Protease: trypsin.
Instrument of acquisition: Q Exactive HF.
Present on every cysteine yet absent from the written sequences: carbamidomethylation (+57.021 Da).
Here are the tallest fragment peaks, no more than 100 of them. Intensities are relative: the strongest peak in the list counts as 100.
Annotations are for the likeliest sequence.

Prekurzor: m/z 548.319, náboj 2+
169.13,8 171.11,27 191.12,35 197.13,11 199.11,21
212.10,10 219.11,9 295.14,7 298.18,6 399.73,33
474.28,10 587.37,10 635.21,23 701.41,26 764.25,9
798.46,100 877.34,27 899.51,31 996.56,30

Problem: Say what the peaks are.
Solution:
y3 +WLR	474.28
y4 +I	587.37
y5 +N	701.41
y6 +P	798.46
y6++	399.73
y7 +T	899.51
y8 +P	996.56
b2 +VP	197.13
b3 +T	298.18
a2	169.13
int(PT-CO)	171.11
int(PT)	199.11
int(PN)	212.10

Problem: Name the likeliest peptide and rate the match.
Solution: VPTPNIWLR (confidence 99%)

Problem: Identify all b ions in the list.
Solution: b2 and b3.